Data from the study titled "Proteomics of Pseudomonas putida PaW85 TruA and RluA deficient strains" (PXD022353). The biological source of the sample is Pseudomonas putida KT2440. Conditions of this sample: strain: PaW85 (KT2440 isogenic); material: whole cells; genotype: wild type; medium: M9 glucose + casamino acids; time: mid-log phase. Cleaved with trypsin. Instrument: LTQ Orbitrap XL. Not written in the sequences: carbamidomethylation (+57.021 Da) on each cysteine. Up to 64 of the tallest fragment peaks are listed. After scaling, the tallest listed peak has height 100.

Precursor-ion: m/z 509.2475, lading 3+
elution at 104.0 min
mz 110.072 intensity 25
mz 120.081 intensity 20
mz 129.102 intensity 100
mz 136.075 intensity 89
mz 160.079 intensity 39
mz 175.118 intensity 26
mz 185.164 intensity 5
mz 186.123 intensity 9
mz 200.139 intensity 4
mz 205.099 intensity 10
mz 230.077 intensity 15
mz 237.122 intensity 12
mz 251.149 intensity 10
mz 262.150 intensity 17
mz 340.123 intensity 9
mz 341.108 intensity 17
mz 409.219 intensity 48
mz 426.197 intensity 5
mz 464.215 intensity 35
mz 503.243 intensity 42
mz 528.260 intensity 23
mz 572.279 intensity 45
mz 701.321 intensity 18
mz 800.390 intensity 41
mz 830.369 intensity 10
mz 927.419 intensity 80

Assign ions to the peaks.
120.081 is imm F | 136.075 is imm Y | 175.118 is y1+ | 230.077 is internal-DN | 262.150 is y2+ | 340.123 is b3-H2O+ | 341.108 is b3-NH3+ | 409.219 is y3+ | 464.215 is y7++ | 503.243 is precursor-H2O+++ | 528.260 is y8++ | 572.279 is y4+ | 701.321 is y5+ | 830.369 is y6+ | 927.419 is y7+

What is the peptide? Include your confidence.
1. QDNIKPEEYFSR - firm, 99%